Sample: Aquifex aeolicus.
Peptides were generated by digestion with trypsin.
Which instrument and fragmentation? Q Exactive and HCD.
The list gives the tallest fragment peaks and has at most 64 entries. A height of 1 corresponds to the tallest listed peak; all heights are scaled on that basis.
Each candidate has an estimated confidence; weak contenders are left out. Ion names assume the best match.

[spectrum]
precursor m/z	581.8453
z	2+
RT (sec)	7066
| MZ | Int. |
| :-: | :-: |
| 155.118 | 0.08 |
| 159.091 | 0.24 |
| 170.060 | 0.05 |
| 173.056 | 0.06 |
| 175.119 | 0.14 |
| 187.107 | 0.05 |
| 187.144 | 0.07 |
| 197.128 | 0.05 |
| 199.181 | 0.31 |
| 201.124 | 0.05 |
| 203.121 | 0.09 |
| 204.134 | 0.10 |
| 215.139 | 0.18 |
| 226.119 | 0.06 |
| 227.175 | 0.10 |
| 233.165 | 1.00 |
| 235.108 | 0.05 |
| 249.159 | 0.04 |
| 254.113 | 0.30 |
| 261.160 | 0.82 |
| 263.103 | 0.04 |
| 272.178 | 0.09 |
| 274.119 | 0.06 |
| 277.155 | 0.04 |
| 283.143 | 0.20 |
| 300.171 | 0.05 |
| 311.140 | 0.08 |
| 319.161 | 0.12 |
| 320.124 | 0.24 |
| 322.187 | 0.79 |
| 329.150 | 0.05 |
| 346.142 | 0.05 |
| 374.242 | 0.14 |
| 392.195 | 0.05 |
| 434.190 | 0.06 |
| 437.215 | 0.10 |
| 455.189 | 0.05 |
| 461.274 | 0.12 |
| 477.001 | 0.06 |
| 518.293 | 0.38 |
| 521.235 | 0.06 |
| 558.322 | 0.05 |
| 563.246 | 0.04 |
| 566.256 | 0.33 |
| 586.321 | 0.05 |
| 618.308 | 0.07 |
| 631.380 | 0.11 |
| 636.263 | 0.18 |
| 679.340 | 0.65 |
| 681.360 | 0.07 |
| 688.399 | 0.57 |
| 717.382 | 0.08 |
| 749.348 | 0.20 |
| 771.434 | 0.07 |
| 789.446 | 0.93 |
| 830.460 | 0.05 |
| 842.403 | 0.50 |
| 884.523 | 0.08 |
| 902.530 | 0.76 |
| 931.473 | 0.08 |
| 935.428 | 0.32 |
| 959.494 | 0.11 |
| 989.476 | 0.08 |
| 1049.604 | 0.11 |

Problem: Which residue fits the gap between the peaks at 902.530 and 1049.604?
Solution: The residue matching the gap of 147.074 is phenylalanine (F), residue mass 147.068.

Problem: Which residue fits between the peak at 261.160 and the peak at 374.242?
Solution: The difference is 113.082, which corresponds to leucine or isoleucine (L/I), residue mass 113.084.

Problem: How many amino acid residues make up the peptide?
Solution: 12 amino acid residues.

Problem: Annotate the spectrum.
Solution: {"204.134": "y2 +GK", "461.274": "y5 +SGL", "518.293": "y6 +G", "631.380": "y7 +I", "688.399": "y8 +G", "902.530": "y10 +IT", "1049.604": "y11 +F", "261.160": "b2 +LF", "374.242": "b3 +I", "789.446": "b8", "187.107": "y2-NH3", "884.523": "y10-H2O", "771.434": "b8-H2O", "233.165": "a2", "187.144": "internal IT-CO", "197.128": "internal IT-H2O", "215.139": "internal IT"}

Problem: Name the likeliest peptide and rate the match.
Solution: LFITGIGSGLGK
Certainty: 99%
Not ruled out: none close
Likely co-fragmented peptide: GDFYLEDFR/2 at m/z 581.26, with b2 173.056, y1 175.119, b3 320.124, y2 322.187, y3 437.215, y4 566.256, y5 679.340, y6 842.403, y7 989.476